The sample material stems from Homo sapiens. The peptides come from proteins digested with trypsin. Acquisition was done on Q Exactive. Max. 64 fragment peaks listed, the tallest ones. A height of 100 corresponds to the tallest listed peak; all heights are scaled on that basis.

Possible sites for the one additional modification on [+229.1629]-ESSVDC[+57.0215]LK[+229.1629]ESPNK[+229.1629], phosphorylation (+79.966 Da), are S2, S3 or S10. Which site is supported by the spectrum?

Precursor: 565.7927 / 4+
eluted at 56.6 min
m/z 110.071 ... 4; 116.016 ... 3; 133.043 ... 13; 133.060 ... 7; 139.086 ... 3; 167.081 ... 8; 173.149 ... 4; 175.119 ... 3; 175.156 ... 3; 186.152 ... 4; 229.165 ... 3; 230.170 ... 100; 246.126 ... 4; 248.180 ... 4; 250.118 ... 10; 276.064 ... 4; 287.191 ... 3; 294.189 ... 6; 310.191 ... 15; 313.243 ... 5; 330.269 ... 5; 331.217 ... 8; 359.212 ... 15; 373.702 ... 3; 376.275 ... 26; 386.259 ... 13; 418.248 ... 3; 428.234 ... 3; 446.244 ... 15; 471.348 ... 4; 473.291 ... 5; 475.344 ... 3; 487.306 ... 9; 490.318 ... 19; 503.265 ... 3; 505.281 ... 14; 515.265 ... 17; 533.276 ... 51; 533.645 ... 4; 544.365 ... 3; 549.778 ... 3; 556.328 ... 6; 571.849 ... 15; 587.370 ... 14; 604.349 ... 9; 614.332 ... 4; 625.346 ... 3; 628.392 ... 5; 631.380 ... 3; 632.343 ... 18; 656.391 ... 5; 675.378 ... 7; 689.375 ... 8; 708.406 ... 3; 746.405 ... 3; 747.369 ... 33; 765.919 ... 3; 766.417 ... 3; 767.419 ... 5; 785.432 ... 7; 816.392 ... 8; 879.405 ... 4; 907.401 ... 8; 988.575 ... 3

It sits on S10: [+229.1629]-ESSVDC[+57.0215]LK[+229.1629]ES[+79.9663]PNK[+229.1629]. The evidence from b3+ at 533.276, b4+ at 632.343 and b5+ at 747.369 fits S10 and not S3. b3+ at 533.276, b4+ at 632.343 and b5+ at 747.369: consistent with S10, not with S2.

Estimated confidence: 0.99
Matched peaks:
133.04 imm(C(cam))
230.17 intact tag
276.06 internal DC[+57.0215]
294.19 y3++
331.22 a1+
359.21 b1+
376.28 y1+
418.25 a2+
428.23 b2-H2O+
446.24 b2+
471.35 internal LK[+229.1629]
473.29 y2-NH3+
487.31 internal K[+229.1629]E
490.32 y2+
505.28 a3+
515.27 b3-H2O+
533.28 b3+
571.85 y6-H3PO4++
587.37 y3+
604.35 a4+
614.33 b4-H2O+
628.39 y7-H3PO4++
631.38 internal C[+57.0215]LK[+229.1629]
632.34 b4+
656.39 y4-H3PO4+
689.38 b8++
708.41 y8-H3PO4++
746.41 internal DC[+57.0215]LK[+229.1629]
747.37 b5+
765.92 y9-H3PO4++
766.42 y9-H3PO4++ iso1
785.43 y5-H3PO4+
879.41 a6+
907.40 b6+